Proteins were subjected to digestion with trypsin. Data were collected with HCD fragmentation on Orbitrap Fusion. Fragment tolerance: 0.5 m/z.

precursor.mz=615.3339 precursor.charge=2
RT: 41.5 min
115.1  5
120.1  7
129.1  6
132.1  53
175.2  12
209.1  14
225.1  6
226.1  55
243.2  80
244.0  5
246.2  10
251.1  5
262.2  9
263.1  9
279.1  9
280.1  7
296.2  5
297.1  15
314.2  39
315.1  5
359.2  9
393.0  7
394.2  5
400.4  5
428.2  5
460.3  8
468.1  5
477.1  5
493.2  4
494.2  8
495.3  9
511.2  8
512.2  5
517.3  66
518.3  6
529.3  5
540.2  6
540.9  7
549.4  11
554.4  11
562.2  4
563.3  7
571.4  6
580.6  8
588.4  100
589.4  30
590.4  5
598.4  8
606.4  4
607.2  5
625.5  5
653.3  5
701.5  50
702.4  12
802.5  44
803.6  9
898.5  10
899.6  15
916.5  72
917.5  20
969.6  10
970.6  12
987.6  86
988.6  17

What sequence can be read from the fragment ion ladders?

Given a precursor m/z of 615.3339 and a charge of 2+, the neutral mass equals 1228.653 Da.

y series, C-terminal residue first, counted from water plus a proton (19.018):
y1 175.2: +156.2 = R
y2 246.2: +71.0 = A
y3 359.2: +113.0 = L/I
y4 460.3: +101.1 = T
y5 517.3: +57.0 = G
y6 588.4: +71.1 = A
y7 701.5: +113.1 = L/I
y8 802.5: +101.0 = T
y9 916.5: +114.0 = N
y10 987.6: +71.1 = A
MH+ exceeds the last y ion by 242.1, corresponding to a gap consistent with E + L/I, or K/Q + N

Stepping through the b ions from the N-terminus, beginning from a proton (1.007):
b2 243.2: +242.2 = a gap consistent with E + L/I, or K/Q + N
b3 314.2: +71.0 = A
b4 428.2: +114.0 = N
b5 529.3: +101.1 = T

Together the steps give [242.2 Da]ANTLAGTLAR, with each open stretch written as its mass. Mass does not tell L from I, so L stands for either.

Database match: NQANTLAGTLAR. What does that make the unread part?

NQ accounts for the 242.2 gap (calc. 242.102).
The whole peptide comes to 1228.652 Da, against 1228.653 measured.

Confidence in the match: 0.99
Marked peaks: 175.2 is y1 | 246.2 is y2 | 359.2 is y3 | 460.3 is y4 | 517.3 is y5 | 588.4 is y6 | 701.5 is y7 | 802.5 is y8 | 916.5 is y9 | 987.6 is y10 | 494.2 is y10++ | 243.2 is b2 | 314.2 is b3 | 428.2 is b4 | 529.3 is b5 | 571.4 is y6-NH3 | 898.5 is y9-H2O | 899.6 is y9-NH3 | 969.6 is y10-H2O | 970.6 is y10-NH3 | 549.4 is y11-H2O++ | 225.1 is b2-H2O | 226.1 is b2-NH3 | 296.2 is b3-H2O | 297.1 is b3-NH3 | 511.2 is b5-H2O | 606.4 is precursor-H2O++ | 518.3 is y5 isotope | 589.4 is y6 isotope | 702.4 is y7 isotope | 803.6 is y8 isotope | 917.5 is y9 isotope | 988.6 is y10 isotope